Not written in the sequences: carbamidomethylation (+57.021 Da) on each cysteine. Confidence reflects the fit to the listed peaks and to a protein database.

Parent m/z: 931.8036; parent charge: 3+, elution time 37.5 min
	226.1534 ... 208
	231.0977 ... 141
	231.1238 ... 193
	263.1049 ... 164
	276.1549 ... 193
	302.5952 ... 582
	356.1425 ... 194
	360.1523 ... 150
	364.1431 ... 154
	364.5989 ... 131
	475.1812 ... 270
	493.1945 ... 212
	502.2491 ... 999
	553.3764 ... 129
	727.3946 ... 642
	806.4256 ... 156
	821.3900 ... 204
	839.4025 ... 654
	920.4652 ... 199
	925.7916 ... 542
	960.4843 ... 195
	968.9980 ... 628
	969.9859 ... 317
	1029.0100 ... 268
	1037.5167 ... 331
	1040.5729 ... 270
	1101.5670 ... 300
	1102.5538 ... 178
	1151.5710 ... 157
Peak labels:
276.1549 → y2 +EK
502.2491 → y4 +PE
727.3946 → y6 +PK
1040.5729 → y9 +ANK
806.4256 → y14++
920.4652 → y16++ +VE
968.9980 → y17++ +P
1037.5167 → y18++ +H
1101.5670 → y19++ +K
231.0977 → b2 +ET
493.1945 → b4 +FD
960.4843 → y17-NH3++
1029.0100 → y18-NH3++
360.1523 → b3-H2O
475.1812 → b4-H2O
839.4025 → b7-H2O
925.7916 → parent-H2O+++
226.1534 → int. KP
356.1425 → int. PEE
Possible sequences:
1) ETFDVKHPVELAEEEANKPKPEEK - 90%
Modified residues: none; Theoretical neutral mass: 2792.3869 Da; Precursor mass error: +0.8 ppm; Bond coverage: 11 of 23; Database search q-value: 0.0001; Source protein: Calnexin (ASPBRDRAFT_27695, A0A1L9USY7)

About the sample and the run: Derived from Aspergillus brasiliensis CBS 101740. Digestion: trypsin. Analysis was carried out on Q Exactive HF.